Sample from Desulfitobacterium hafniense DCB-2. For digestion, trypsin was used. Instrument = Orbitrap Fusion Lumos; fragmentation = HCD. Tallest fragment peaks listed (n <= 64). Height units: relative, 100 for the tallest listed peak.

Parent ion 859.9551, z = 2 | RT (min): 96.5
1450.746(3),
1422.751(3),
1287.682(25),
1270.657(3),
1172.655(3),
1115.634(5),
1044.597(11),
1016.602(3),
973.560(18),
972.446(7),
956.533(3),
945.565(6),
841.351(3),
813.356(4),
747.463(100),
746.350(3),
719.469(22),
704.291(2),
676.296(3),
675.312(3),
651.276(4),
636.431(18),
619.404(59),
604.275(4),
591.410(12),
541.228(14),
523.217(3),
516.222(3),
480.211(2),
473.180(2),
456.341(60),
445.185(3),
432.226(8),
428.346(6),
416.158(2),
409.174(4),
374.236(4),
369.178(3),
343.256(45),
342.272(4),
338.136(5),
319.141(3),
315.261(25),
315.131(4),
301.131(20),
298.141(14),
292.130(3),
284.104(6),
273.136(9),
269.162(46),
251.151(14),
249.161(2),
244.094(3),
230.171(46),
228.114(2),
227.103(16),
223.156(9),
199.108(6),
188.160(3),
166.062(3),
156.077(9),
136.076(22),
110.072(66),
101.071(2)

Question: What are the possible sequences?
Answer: (tmt)-ILYQPEAAGDYHL
Estimated confidence: 0.99

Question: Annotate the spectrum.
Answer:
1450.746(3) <b(11)>,
1422.751(3) <a(11)>,
1287.682(25) <b(10)>,
1270.657(3) <b(10)-NH3>,
1172.655(3) <b(9)>,
1115.634(5) <b(8)>,
1044.597(11) <b(7)>,
1016.602(3) <a(7)>,
973.560(18) <b(6)>,
972.446(7) <y(9)>,
956.533(3) <b(6)-NH3>,
945.565(6) <a(6)>,
841.351(3) <?>,
813.356(4) <?>,
747.463(100) <b(4)>,
746.350(3) <y(7)>,
719.469(22) <a(4)>,
704.291(2) <?>,
676.296(3) <?>,
675.312(3) <y(6)>,
651.276(4) <?>,
636.431(18) <?>,
619.404(59) <b(3)>,
604.275(4) <y(5)>,
591.410(12) <a(3)>,
541.228(14) <internal PEAAGD>,
523.217(3) <?>,
516.222(3) <?>,
480.211(2) <?>,
473.180(2) <internal GDYH>,
456.341(60) <b(2)>,
445.185(3) <?>,
432.226(8) <y(3)>,
428.346(6) <a(2)>,
416.158(2) <internal DYH>,
409.174(4) <?>,
374.236(4) <?>,
369.178(3) <internal PEAA>,
343.256(45) <b(1)>,
342.272(4) <?>,
338.136(5) <?>,
319.141(3) <?>,
315.261(25) <a(1)>,
315.131(4) <internal AAGD>,
301.131(20) <internal YH>,
298.141(14) <internal PEA>,
292.130(3) <internal YQ>,
284.104(6) <?>,
273.136(9) <internal YH-CO>,
269.162(46) <y(2)>,
251.151(14) <y(2)-H2O>,
249.161(2) <?>,
244.094(3) <internal AGD>,
230.171(46) <whole tag>,
228.114(2) <?>,
227.103(16) <internal PE>,
223.156(9) <?>,
199.108(6) <internal PE-CO>,
188.160(3) <?>,
166.062(3) <?>,
156.077(9) <?>,
136.076(22) <immonium Y>,
110.072(66) <immonium H>,
101.071(2) <immonium Q>

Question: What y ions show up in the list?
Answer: y2, y3, y5, y6, y7 and y9.